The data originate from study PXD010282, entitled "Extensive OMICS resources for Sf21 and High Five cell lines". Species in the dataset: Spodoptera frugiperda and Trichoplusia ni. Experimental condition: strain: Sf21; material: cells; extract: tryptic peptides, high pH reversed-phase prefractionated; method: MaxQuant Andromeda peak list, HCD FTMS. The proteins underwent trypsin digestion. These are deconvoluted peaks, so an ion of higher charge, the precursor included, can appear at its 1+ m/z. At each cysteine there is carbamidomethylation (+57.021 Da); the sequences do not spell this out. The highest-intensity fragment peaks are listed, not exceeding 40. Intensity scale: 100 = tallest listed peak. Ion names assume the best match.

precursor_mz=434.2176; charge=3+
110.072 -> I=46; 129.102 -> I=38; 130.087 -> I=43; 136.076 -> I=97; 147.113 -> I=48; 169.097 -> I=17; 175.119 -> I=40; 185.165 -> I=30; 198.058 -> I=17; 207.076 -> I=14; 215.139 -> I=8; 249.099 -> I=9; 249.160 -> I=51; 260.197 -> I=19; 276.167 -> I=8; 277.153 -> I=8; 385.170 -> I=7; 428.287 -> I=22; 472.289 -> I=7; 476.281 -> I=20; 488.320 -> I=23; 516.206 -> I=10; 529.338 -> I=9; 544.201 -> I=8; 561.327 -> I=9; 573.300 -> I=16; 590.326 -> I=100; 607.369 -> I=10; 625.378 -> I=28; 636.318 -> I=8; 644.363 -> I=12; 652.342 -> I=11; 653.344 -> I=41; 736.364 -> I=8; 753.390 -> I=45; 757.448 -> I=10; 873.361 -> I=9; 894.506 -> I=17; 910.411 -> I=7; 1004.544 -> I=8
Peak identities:
  147.113 y1
  260.197 y2
  428.287 y4
  529.338 y5
  644.363 y6
  757.448 y7
  894.506 y8
  544.201 b4
  873.361 b7
  129.102 y1-H2O
  130.087 y1-NH3
  516.206 a4
  385.170 int. DTPA
  110.072 imm. H
Peptide: MM[+15.9949]QHLDTPAIK
Posterior probability: 50%
Other possibilities: M[+15.9949]MQHLDTPAIK (prob. 50%)
Positional isomers that this scan does not fully resolve.
Protein: ER membrane protein complex subunit 8/9 homolog (LOC118272549, A0A2H1VL28) | Protein positions: 127-137